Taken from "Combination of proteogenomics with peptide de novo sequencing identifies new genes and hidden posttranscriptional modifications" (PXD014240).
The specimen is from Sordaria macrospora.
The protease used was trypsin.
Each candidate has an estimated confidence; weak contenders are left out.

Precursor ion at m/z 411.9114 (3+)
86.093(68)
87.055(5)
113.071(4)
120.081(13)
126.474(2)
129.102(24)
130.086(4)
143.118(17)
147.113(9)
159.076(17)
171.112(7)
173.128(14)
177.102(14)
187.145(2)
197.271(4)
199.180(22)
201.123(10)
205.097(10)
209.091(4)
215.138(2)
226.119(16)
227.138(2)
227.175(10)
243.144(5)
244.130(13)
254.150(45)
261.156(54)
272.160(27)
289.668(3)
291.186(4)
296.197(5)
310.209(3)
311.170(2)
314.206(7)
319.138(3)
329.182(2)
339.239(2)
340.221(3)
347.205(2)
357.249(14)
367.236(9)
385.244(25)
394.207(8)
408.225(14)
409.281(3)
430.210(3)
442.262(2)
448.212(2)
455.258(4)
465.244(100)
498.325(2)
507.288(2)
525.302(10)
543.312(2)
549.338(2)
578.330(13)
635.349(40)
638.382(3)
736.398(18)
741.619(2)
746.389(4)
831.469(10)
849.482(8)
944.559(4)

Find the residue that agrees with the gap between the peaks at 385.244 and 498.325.
Gap: 113.081 | Match: leucine or isoleucine (L/I) | Residue mass: 113.084

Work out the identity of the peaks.
y1 +K 147.113 | y2 +N 261.156 | y3 +F 408.225 | y4 +G 465.244 | y5 +L 578.330 | y5(2+) 289.668 | y6 +G 635.349 | y7 +T 736.398 | y8 +L 849.482 | b2 +AS 159.076 | b3 +L 272.160 | b4 +I 385.244 | b5 +L 498.325 | y1-18 129.102 | y1-17 130.086 | y2-18 243.144 | y2-17 244.130 | y8-18 831.469 | y9-18 944.559 | b3-18 254.150 | b4-18 367.236 | b7-18 638.382 | a4 357.249 | internal GL-28 143.118 | internal GL 171.112 | internal SL-28 173.128 | internal GF-28 177.102 | internal LT-28 187.145 | internal LI-28 199.180 | internal SL 201.123 | internal GF 205.097 | internal LT 215.138 | internal LI 227.175 | internal SLI-18 296.197 | internal SLI 314.206 | internal GFN 319.138 | internal TGLG 329.182 | immonium N 87.055 | immonium F 120.081

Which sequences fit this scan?
ASLILTGLGFNK [secure, 99%]

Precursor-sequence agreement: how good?
Since the calculated m/z is 411.9116, the error works out to -0.4 ppm.

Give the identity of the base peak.
For m/z 465.244, the assignment is y4: the last 4 residues (GFNK), charge 1+.